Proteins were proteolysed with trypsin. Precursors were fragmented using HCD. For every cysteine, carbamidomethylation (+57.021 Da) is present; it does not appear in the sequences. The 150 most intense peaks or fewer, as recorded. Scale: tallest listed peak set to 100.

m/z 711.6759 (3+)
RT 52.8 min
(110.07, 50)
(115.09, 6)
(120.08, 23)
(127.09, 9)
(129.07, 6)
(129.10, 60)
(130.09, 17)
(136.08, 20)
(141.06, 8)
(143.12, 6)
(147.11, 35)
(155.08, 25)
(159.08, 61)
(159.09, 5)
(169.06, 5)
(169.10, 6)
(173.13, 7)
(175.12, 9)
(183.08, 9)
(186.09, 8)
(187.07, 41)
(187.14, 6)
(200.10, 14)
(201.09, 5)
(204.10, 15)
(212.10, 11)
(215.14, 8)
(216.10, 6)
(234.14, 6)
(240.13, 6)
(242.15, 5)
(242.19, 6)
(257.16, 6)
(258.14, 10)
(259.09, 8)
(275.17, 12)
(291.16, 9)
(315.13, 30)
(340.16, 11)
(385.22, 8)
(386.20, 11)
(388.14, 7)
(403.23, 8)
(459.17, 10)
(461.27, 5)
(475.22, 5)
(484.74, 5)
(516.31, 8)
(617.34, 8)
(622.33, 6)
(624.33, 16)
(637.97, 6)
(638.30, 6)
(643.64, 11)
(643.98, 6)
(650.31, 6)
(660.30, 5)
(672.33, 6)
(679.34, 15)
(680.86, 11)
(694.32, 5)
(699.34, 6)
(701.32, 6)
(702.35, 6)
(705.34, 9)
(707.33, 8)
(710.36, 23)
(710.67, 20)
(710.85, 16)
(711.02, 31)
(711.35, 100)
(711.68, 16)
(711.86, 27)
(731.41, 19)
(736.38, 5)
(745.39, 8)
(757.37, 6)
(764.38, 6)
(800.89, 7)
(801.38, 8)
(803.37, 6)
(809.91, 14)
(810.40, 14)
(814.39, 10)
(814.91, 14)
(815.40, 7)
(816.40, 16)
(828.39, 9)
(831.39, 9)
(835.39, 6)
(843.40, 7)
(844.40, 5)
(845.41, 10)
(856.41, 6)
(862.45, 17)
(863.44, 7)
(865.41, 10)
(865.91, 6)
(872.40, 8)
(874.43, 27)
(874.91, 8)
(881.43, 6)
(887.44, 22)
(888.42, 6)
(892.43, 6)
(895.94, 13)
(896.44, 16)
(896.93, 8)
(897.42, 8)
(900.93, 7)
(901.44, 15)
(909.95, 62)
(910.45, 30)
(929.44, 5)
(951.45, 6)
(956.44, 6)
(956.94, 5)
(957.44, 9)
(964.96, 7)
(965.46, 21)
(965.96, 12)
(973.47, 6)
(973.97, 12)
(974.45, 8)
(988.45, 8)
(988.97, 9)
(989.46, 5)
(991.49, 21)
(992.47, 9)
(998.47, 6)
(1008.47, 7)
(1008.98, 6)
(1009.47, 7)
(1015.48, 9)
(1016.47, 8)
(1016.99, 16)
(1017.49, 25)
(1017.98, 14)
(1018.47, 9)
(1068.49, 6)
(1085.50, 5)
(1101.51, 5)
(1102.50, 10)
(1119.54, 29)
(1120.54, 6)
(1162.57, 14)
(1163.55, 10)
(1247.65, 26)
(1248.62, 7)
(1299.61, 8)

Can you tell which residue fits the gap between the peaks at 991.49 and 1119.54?
Gap of 128.05 observed, consistent with residue mass 128.06 for glutamine (Q).

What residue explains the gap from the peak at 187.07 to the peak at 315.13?
Observed 128.06, residue mass 128.06, matched to glutamine (Q).

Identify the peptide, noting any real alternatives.
DAQAEEEIKQEMNTLQQK
Assignment confidence: 99%

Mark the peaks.
y1 +K: 147.11
y2 +Q: 275.17
y3 +Q: 403.23
y4 +L: 516.31
y6 +NT: 731.41
y7 +M: 862.45
y8 +E: 991.49
y9 +Q: 1119.54
y10 +K: 1247.65
y10^2+: 624.33
y11^2+ +I: 680.86
y12^2+ +E: 745.39
y13^2+ +E: 809.91
y14^2+ +E: 874.43
y15^2+ +A: 909.95
y16^2+ +Q: 973.97
b2 +DA: 187.07
b3 +Q: 315.13
y1-H2O: 129.10
y1-NH3: 130.09
y2-H2O: 257.16
y2-NH3: 258.14
y3-H2O: 385.22
y3-NH3: 386.20
y7-NH3: 845.41
y8-H2O: 973.47
y8-NH3: 974.45
y12-H2O^2+: 736.38
y13-H2O^2+: 800.89
y13-NH3^2+: 801.38
y14-H2O^2+: 865.41
y15-H2O^2+: 900.93
y15-NH3^2+: 901.44
y16-H2O^2+: 964.96
y16-NH3^2+: 965.46
b2-H2O: 169.06
a2: 159.08
internal AE-H2O: 183.08
internal TL-CO: 187.14
internal AQ: 200.10
internal AE: 201.09
internal TL: 215.14
internal NT: 216.10
internal LQ: 242.15
internal IK: 242.19
internal EE: 259.09
internal EEE: 388.14
internal AEEE: 459.17
y14-H2O^2+ iso1: 865.91
y15^2+ iso1: 910.45
y16-NH3^2+ iso1: 965.96
y9 iso1: 1120.54

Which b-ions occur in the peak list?
b2 and b3.